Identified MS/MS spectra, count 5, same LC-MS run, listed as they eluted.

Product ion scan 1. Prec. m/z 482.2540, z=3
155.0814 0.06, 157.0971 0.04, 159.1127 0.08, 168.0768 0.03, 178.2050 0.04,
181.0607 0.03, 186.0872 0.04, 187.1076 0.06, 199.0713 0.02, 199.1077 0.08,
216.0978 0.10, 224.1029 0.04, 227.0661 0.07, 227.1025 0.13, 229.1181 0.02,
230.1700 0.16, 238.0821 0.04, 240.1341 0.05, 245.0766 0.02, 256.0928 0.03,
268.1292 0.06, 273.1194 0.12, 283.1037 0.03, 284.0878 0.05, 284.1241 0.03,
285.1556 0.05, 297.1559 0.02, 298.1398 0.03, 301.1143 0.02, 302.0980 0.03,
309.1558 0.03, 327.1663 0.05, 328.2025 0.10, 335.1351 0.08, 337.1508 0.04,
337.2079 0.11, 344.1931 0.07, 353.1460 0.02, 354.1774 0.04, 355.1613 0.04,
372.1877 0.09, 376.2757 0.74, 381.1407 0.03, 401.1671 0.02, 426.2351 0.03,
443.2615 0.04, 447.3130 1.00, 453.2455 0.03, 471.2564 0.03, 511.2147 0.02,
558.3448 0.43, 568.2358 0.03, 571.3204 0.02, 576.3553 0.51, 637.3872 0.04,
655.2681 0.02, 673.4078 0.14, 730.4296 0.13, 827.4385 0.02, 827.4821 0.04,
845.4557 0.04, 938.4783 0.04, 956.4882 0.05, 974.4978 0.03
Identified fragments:
y2	447.3130
y1	376.2757
y3	576.3553
y3-H2O	558.3448
intact tag	230.1700
y4	673.4078
y5	730.4296
internal-PE	227.1025
internal-SQG	273.1194
y4^2	337.2079
internal-SQ	216.0978
y4-H2O^2	328.2025
b4	372.1877
internal-PE-CO	199.1077
a2	159.1127
internal-ED-H2O	227.0661
a4	344.1931
internal-GP	155.0814
b2	187.1076
internal-QGV	285.1556
y7-H2O	956.4882
internal-EDG-H2O	284.0878
b4-NH3	355.1613
y6	845.4557
a5	443.2615
internal-QG	186.0872
internal-GV	157.0971
b4-H2O	354.1774
y7	974.4978
internal-GPE	284.1241
b5-H2O	453.2455
b5	471.2564
b3-NH3	298.1398
internal-EDG	302.0980
internal-ED	245.0766
internal-GVED	401.1671
internal-VE	229.1181
b3-H2O	297.1559
y6-H2O	827.4385
Ranked matches:
#1 VSQGVEDGPEAK[TMT6plex] (confident)
PTMs: a TMT 6/10/11-plex tag on K12
Cleavages seen: 9 of 11
Protein's organism: Mus musculus
Order not shown by the fragments: V1-S2, Q3-G4

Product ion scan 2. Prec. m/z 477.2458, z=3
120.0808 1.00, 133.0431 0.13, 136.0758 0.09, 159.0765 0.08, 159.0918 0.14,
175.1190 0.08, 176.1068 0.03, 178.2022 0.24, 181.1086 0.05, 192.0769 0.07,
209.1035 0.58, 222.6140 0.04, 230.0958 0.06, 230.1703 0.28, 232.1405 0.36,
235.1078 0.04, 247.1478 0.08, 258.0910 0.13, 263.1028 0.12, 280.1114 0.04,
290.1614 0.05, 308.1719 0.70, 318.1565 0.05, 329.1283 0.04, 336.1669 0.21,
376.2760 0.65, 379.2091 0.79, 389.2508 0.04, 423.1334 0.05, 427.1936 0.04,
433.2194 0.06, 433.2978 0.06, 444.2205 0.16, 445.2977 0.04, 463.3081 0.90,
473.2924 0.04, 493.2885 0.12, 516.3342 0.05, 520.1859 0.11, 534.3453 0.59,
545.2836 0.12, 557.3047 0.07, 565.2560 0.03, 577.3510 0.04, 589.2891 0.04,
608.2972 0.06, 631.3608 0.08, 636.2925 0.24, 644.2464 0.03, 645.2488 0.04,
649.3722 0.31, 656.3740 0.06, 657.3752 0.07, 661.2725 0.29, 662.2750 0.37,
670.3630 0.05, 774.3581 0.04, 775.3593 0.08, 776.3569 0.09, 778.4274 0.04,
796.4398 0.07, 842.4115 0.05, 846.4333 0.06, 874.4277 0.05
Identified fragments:
y2	232.1405
b5	661.2725
y4	444.2205
Imm-C(cam)	133.0431
y1	175.1190
y5	557.3047
y6	656.3740
y4-NH3	427.1936
b6	774.3581
y4^2	222.6140
b5-NH3	644.2464
Ranked matches:
#1 RC[Carbamidomethyl]TQDIVLPDGR (fairly confident)
PTMs: carbamidomethylation on C2
Cleavages seen: 6 of 11
Protein's organism: Mus musculus
Order not shown by the fragments: R1-D5, P9-D10

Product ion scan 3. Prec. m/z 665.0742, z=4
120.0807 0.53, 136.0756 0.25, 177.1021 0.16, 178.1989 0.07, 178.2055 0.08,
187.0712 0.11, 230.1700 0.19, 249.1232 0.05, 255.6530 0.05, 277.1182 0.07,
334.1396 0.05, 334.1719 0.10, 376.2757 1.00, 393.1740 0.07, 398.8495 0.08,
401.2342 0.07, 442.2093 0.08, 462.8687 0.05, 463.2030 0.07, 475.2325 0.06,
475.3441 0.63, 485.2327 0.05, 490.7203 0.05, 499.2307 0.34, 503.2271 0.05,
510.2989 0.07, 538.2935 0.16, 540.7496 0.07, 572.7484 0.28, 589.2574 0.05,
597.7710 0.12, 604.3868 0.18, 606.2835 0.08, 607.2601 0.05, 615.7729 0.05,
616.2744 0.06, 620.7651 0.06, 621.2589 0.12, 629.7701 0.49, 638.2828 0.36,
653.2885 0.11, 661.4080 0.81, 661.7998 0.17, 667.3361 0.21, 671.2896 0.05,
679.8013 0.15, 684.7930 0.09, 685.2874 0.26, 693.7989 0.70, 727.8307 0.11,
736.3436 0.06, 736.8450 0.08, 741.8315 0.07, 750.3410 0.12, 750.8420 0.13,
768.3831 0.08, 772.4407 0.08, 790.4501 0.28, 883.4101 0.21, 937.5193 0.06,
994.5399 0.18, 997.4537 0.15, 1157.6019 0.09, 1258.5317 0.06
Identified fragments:
y1	376.2757
y4	661.4080
b10^2	693.7989
y2	475.3441
Imm-F	120.0807
b9^2	629.7701
b7^2	499.2307
y5	790.4501
b8^2	572.7484
b10-NH3^2	685.2874
Imm-Y	136.0756
b6	883.4101
b4	667.3361
intact tag	230.1700
y3	604.3868
y7	994.5399
b3	538.2935
b7	997.4537
b11^2+i	750.8420
b9-NH3^2	621.2589
b11^2	750.3410
internal-EG	187.0712
b4^2	334.1719
y8	1157.6019
b10-H2O^2	684.7930
b6^2	442.2093
y5-H2O	772.4407
b5	768.3831
b2	401.2342
internal-FE	277.1182
b11-NH3^2	741.8315
a3	510.2989
b9	1258.5317
y6	937.5193
b9-H2O^2	620.7651
internal-M[Oxidation]NQI	503.2271
internal-GFE	334.1396
b7-NH3^2	490.7203
internal-FE-CO	249.1232
Ranked matches:
#1 [TMT6plex]-GNHETDNM[Oxidation]NQIYGFEGEVK[TMT6plex] picked at isotope +1 (confident)
PTMs: a TMT 6/10/11-plex tag on the N-terminus, oxidation on M8 and a TMT 6/10/11-plex tag on K19
Cleavages seen: 17 of 18
Protein's organism: Mus musculus
Order not shown by the fragments: G1-N2

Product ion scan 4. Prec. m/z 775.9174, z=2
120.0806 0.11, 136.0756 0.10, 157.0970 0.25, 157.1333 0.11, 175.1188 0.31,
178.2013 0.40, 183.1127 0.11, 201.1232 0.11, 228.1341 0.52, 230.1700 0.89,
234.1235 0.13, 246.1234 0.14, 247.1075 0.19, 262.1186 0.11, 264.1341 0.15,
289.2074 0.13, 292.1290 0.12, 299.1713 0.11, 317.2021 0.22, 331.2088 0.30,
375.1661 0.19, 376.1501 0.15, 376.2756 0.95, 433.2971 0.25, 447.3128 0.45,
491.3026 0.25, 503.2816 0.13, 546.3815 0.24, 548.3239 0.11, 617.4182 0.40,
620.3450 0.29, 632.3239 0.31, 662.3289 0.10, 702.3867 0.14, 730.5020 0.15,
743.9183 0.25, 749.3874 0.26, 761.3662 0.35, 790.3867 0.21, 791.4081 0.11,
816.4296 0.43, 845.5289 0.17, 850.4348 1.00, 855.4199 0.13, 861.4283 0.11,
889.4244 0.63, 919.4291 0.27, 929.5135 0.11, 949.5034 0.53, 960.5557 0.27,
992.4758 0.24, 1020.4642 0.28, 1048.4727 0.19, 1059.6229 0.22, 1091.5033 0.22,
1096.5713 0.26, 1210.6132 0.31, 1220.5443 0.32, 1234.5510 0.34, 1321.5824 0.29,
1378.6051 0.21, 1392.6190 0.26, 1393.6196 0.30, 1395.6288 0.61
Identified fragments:
y5	850.4348
y1	376.2756
intact tag	230.1700
y6	949.5034
b3	228.1341
y8	1210.6132
y3	620.3450
y7	1096.5713
y4	749.3874
y2	491.3026
b2	157.0970
internal-AIN	299.1713
Imm-F	120.0806
Ranked matches:
#1 GVAINFVTEEDK[TMT6plex] (confident)
PTMs: a TMT 6/10/11-plex tag on K12
Cleavages seen: 10 of 11
Protein's organism: Mus musculus
Order not shown by the fragments: G1-V2

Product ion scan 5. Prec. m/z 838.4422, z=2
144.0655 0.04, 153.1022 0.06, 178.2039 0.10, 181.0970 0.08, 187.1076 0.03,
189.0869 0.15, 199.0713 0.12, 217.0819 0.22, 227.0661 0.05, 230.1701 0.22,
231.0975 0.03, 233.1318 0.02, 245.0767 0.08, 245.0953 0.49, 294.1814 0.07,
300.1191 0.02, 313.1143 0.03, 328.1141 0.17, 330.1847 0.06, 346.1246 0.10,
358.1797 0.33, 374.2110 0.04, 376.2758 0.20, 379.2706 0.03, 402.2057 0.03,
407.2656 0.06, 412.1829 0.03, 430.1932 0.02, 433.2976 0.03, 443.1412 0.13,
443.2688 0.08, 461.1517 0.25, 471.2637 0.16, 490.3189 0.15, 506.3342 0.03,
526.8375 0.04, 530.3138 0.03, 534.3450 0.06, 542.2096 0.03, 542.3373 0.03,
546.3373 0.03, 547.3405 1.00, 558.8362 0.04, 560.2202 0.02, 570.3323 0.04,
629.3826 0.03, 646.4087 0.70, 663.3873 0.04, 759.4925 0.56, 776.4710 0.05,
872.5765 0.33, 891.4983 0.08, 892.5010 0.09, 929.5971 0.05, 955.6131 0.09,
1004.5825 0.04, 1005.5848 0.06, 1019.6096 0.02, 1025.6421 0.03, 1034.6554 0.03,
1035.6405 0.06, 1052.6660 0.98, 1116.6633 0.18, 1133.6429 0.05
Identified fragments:
y3	547.3405
y8-CH4SO	1052.6660
y4	646.4087
y5	759.4925
internal-PM[Oxidation]	245.0953
internal-PM[Oxidation]I	358.1797
y6	872.5765
b4	461.1517
b2	217.0819
intact tag	230.1701
y1	376.2758
y8	1116.6633
b3-H2O	328.1141
internal-PM[Oxidation]IL	471.2637
a2	189.0869
y2	490.3189
b4-H2O	443.1412
b2-H2O	199.0713
b3	346.1246
y7-CH4SO	955.6131
internal-ED	245.0767
internal-ED-H2O	227.0661
y8-CH4SO^2	526.8375
internal-PM[Oxidation]ILV	570.3323
y8^2	558.8362
internal-M[Oxidation]IL	374.2110
y3-NH3	530.3138
internal-TE	231.0975
y4-NH3	629.3826
b5-H2O	542.2096
y7	1019.6096
b5	560.2202
Ranked matches:
#1 DTEDVPM[Oxidation]ILVGNK[TMT6plex] (confident)
PTMs: oxidation on M7 and a TMT 6/10/11-plex tag on K13
Cleavages seen: 11 of 12
Order not shown by the fragments: D1-T2

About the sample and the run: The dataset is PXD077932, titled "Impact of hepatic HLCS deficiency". The sample was prepared from Mus musculus. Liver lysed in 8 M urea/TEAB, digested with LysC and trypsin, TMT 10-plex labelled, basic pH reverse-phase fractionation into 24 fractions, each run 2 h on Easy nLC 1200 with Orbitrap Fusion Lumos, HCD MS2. Sample details: run type: fraction series; material: liver; genotype: Hlcs floxed; time: 24 h fasted; tmt mix: eGFP-injected control and iCre-injected Hlcs liver knockout; fraction: 20. The sample was digested using trypsin. Spectra from Orbitrap Fusion Lumos, fragmentation method HCD.